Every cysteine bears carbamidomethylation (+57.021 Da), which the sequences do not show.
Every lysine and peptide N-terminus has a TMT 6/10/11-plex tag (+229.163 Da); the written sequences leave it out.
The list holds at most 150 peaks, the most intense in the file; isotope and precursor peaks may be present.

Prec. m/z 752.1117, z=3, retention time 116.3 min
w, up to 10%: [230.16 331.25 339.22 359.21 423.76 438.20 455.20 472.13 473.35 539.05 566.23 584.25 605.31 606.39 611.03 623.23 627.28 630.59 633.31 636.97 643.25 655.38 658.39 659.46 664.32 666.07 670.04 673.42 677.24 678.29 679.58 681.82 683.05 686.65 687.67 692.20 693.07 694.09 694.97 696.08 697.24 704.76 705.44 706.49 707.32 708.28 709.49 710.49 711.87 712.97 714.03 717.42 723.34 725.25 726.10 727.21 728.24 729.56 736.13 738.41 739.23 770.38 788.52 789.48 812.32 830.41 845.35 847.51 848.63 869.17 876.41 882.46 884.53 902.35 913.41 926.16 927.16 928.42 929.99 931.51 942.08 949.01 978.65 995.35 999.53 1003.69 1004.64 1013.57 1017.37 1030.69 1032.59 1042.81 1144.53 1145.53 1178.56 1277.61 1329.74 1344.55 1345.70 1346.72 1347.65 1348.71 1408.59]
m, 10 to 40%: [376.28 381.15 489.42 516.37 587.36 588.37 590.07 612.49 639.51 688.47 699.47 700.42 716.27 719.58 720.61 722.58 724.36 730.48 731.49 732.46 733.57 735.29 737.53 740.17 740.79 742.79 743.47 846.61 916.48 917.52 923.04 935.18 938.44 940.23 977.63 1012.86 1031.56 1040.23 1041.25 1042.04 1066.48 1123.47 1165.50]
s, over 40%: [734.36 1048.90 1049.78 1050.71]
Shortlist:
1. RTTAENEFVMLKK	0.99
Matched intensity: 23%
Precursor neutral mass: 2253.313 Da
Ion assignments:
376.28  y1 +K
846.61  y3 +LK
977.63  y4 +M
489.42  y4^2
539.05  y5^2 +V
612.49  y6^2 +F
734.36  y8^2 +NE
935.18  y12^2
659.46  b4
788.52  b5 +E
902.35  b6 +N
1031.56  b7 +E
516.37  b7^2
1178.56  b8 +F
1277.61  b9 +V
639.51  b9^2
1408.59  b10 +M
940.23  b12^2 +LK
359.21  y1-NH3
1013.57  b7-H2O
590.07  b8^2 or y11^3
789.48  b5 iso1
847.51  y3 iso1
978.65  y4 iso1
1032.59  b7 iso1

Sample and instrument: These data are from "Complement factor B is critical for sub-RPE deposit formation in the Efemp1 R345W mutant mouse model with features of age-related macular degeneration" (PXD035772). Organism(s): Mus musculus. Proteins were cut into peptides with trypsin. Fragmentation by CID; spectra measured on Orbitrap Fusion Lumos. Fragment masses are of low resolution, good to about 0.5 m/z.